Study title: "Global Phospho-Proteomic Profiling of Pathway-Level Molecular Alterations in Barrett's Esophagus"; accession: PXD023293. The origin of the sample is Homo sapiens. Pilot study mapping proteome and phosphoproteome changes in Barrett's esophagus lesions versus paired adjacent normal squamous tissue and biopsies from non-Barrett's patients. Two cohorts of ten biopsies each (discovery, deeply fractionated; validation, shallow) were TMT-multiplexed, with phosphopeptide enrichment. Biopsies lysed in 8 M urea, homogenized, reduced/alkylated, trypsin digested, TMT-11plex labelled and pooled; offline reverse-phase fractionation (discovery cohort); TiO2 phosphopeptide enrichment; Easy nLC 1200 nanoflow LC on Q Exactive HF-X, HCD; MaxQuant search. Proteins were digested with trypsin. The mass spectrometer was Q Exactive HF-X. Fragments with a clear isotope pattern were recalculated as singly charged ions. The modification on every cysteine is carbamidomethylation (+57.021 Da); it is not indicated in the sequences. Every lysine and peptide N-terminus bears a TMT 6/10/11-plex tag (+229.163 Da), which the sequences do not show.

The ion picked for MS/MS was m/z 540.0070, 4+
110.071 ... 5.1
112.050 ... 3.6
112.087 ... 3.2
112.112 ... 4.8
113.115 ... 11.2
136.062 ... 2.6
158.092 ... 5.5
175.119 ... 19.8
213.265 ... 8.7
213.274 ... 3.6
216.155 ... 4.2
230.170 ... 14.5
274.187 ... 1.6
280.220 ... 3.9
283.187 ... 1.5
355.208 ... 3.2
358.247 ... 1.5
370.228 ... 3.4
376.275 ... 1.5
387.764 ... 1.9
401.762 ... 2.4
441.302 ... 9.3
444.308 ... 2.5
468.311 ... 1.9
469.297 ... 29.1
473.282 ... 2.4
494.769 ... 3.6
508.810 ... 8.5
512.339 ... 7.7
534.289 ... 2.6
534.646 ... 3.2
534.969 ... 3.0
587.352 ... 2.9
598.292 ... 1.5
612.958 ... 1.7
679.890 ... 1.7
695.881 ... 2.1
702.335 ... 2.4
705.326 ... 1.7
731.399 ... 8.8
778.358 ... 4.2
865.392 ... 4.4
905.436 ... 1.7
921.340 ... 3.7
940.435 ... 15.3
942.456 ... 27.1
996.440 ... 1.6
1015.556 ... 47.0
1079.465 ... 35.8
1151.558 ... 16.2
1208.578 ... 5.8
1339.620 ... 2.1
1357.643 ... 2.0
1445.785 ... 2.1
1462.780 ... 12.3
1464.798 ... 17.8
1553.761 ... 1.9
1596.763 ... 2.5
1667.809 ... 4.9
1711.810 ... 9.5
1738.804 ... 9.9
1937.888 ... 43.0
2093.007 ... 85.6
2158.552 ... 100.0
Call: KCCEDGMRENPM(+15.99)R
Posterior probability: 80%
Next best: KCCEDGM(+15.99)RENPMR [10%]
The fragments leave the site open.
Protein: Complement C3 (C3, P01024) | Species: Homo sapiens | Neutral mass: 2155.999 Da
Peak labels, taking the likeliest candidate:
110.071 ... 5.1 = ?
112.050 ... 3.6 = ?
112.087 ... 3.2 = imm R-17
112.112 ... 4.8 = ?
113.115 ... 11.2 = ?
136.062 ... 2.6 = ?
158.092 ... 5.5 = y1-17
175.119 ... 19.8 = y1
213.265 ... 8.7 = ?
213.274 ... 3.6 = ?
216.155 ... 4.2 = ?
230.170 ... 14.5 = cleaved tag
274.187 ... 1.6 = ?
280.220 ... 3.9 = ?
283.187 ... 1.5 = ?
355.208 ... 3.2 = y3-64
358.247 ... 1.5 = ?
370.228 ... 3.4 = ?
376.275 ... 1.5 = ?
387.764 ... 1.9 = ?
401.762 ... 2.4 = ?
441.302 ... 9.3 = ?
444.308 ... 2.5 = ?
468.311 ... 1.9 = ?
469.297 ... 29.1 = ?
473.282 ... 2.4 = ?
494.769 ... 3.6 = ?
508.810 ... 8.5 = ?
512.339 ... 7.7 = ?
534.289 ... 2.6 = ?
534.646 ... 3.2 = ?
534.969 ... 3.0 = ?
587.352 ... 2.9 = ?
598.292 ... 1.5 = y5-64
612.958 ... 1.7 = ?
679.890 ... 1.7 = ?
695.881 ... 2.1 = ?
702.335 ... 2.4 = ?
705.326 ... 1.7 = ?
731.399 ... 8.8 = ?
778.358 ... 4.2 = ?
865.392 ... 4.4 = ?
905.436 ... 1.7 = ?
921.340 ... 3.7 = ?
940.435 ... 15.3 = ?
942.456 ... 27.1 = y8-64
996.440 ... 1.6 = ?
1015.556 ... 47.0 = ?
1079.465 ... 35.8 = ?
1151.558 ... 16.2 = b5
1208.578 ... 5.8 = b6
1339.620 ... 2.1 = b7
1357.643 ... 2.0 = ?
1445.785 ... 2.1 = ?
1462.780 ... 12.3 = ?
1464.798 ... 17.8 = ?
1553.761 ... 1.9 = ?
1596.763 ... 2.5 = ?
1667.809 ... 4.9 = ?
1711.810 ... 9.5 = ?
1738.804 ... 9.9 = b10
1937.888 ... 43.0 = ?
2093.007 ... 85.6 = ?
2158.552 ... 100.0 = ?